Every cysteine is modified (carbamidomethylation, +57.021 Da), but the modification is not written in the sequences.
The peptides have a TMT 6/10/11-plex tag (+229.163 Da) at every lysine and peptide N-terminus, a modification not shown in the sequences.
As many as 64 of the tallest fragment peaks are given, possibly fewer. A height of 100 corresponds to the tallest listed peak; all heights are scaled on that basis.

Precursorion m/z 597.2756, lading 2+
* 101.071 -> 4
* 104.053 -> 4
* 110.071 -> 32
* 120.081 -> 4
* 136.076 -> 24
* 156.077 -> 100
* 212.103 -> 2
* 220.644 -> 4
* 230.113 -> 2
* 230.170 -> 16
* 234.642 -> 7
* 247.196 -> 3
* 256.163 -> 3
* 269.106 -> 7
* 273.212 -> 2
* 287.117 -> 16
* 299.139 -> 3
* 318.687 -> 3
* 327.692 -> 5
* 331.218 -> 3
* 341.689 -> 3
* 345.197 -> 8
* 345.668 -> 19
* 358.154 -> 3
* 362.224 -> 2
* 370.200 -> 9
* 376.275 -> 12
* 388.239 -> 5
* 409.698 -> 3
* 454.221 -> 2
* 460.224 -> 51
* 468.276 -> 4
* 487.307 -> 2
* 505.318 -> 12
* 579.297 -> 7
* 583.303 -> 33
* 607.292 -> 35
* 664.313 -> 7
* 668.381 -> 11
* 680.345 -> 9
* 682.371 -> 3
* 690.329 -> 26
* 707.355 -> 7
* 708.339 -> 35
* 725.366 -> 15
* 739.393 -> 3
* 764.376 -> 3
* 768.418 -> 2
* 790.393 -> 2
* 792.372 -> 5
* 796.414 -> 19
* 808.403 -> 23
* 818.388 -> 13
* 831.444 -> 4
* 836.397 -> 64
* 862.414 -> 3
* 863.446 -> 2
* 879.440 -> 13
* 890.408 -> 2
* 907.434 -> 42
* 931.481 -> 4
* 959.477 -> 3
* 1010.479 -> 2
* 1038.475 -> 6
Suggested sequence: DDFTQAMH
Match confidence: almost certain
Competing matches: none found
Mods: only the fixed ones; Formula: C48[13C]4H77N12[15N]O17S; Calculated monoisotopic mass: 1192.5386 Da; Bond coverage: 7 of 7; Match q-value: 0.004; Source protein: Leucine-rich PPR motif-containing protein, mitochondrial (Lrpprc, Q6PB66); Taxon: Mus musculus; Observed mass: 1192.537 Da; Order not fixed by the main ion series: none
Matched peaks:
Imm-Q: 101.071
Imm-M: 104.053
Imm-H: 110.071
Imm-F: 120.081
y1: 156.077
int TQ-H2O: 212.103
int TQ: 230.113
intact tag: 230.170
y2-H2O: 269.106
y2: 287.117
b1: 345.197
y3: 358.154
b2: 460.224
a3: 579.297
b3: 607.292
a4: 680.345
b4-H2O: 690.329
b4: 708.339
a5: 808.403
b5-H2O: 818.388
b5: 836.397
a6: 879.440
b6-NH3: 890.408
b6: 907.434
a7: 1010.479
b7: 1038.475

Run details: Species of origin: Mus musculus. Sample conditions: strain: C57BL/6J; genotype: wild type. The protease here was trypsin. The spectra were recorded on Orbitrap Fusion Lumos.